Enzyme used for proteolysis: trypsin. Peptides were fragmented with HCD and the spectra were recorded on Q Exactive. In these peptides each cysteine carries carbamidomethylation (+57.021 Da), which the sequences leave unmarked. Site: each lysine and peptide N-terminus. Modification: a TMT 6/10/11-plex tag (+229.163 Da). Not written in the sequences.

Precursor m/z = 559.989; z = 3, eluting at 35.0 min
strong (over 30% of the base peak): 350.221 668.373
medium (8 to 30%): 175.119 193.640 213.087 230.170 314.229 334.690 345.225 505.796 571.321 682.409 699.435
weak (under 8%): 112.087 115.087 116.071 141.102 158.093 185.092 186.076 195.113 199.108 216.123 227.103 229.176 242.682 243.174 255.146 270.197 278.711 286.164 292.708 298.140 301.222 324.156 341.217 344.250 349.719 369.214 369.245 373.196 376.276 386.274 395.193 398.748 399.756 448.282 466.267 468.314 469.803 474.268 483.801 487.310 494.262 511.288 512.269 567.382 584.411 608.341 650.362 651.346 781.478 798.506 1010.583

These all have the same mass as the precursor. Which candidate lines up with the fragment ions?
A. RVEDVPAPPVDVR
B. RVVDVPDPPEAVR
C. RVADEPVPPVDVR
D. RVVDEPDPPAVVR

RVVDVPDPPEAVR, choice B. The matched b and y ions number 5 for A, 19 for B, 5 for C and 8 for D.

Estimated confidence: 99%
Ion assignments: 112.087 [immonium R-NH3], 158.093 [y1-NH3], 175.119 [y1], 185.092 [internal-PD-CO], 193.640 [b1^2+], 195.113 [internal-PP], 199.108 [internal-PE-CO], 213.087 [internal-PD], 227.103 [internal-PE], 230.170 [whole tag], 243.174 [b2^2+], 286.164 [y5^2+], 292.708 [b3^2+], 298.140 [internal-PEA], 324.156 [internal-PPE], 334.690 [y6^2+], 341.217 [b4-H2O^2+], 345.225 [y3], 350.221 [b4^2+], 386.274 [b1], 395.193 [internal-PPEA], 399.756 [b5^2+], 448.282 [b6^2+], 468.314 [b2-NH3], 474.268 [y4], 494.262 [internal-PPEAV], 505.796 [b7^2+], 567.382 [b3-NH3], 571.321 [y5], 584.411 [b3], 650.362 [y6-H2O], 651.346 [y6-NH3], 668.373 [y6], 682.409 [b4-NH3], 699.435 [b4], 781.478 [b5-NH3], 798.506 [b5], 1010.583 [b7]